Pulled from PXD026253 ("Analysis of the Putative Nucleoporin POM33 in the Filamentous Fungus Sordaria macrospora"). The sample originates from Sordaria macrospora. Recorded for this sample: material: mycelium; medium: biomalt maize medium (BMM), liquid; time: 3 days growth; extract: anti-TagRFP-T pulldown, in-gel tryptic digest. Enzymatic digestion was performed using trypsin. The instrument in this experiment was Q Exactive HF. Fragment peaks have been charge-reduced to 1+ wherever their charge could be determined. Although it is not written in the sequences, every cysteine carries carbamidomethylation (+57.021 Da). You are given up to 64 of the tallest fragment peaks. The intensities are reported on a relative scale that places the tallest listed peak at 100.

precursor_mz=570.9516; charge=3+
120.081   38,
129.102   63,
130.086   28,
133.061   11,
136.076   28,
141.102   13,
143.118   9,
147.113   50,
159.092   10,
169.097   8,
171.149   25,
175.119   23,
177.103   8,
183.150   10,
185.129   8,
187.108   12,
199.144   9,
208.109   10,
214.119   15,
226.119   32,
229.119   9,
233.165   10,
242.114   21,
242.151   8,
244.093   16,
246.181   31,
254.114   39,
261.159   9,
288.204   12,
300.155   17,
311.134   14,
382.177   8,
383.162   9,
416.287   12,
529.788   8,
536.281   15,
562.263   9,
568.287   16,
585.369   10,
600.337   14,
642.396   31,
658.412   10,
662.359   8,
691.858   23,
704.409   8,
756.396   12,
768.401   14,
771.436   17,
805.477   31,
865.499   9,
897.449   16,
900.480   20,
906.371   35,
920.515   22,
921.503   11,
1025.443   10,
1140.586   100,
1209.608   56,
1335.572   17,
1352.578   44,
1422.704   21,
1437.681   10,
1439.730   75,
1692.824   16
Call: [Formyl]-DKGPNNHDFLEGIVK
Match confidence: probable, 85%
Modified residues: formylation on the N-terminus | Theoretical neutral mass: 1709.8373 Da | Error: -2.5 ppm | Bonds covered: 9 of 14 | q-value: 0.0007 | Source protein: Band 7 domain-containing protein (SMACR_07504, A0A8S8ZGI3) | Position in protein: 134-148
Fragment assignments:
147.113 → y1 +K
246.181 → y2 +V
416.287 → y4 +GI
658.412 → y6 +LE
805.477 → y7 +F
920.515 → y8 +D
691.858 → y12²⁺
1439.730 → y13 +G
906.371 → b8
1352.578 → b12
129.102 → y1-H2O
130.086 → y1-NH3
1422.704 → y13-NH3
254.114 → b2-H2O
311.134 → b3-H2O
1335.572 → b12-NH3
300.155 → int(LEG)
120.081 → imm. F